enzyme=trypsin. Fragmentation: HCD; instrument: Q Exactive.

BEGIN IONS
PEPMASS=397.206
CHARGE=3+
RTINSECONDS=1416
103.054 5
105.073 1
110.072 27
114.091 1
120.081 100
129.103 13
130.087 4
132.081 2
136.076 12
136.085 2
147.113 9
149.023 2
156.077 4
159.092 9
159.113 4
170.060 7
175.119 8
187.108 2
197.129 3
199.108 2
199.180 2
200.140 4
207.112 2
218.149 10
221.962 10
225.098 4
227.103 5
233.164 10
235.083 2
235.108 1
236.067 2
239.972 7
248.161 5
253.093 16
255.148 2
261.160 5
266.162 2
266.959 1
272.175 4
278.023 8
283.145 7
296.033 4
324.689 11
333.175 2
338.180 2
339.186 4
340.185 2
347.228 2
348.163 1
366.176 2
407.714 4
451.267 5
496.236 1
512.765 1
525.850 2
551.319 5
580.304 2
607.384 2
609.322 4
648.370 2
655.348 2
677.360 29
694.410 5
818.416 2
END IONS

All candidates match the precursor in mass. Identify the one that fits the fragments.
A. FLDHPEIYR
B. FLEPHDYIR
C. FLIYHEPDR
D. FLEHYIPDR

Best fit: A

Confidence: 0.99
Explained peaks: 110.072: H immonium, 120.081: F immonium, 136.076: Y immonium, 175.119: y1, 199.108: int(PE-CO), 225.098: int(DH-CO), 227.103: int(PE), 233.164: a2, 253.093: int(DH), 261.160: b2, 338.180: y2, 339.186: y5(2+), 340.185: int(PEI), 366.176: int(LDH), 407.714: y6(2+), 451.267: y3, 512.765: y8-H2O(2+), 580.304: y4, 677.360: y5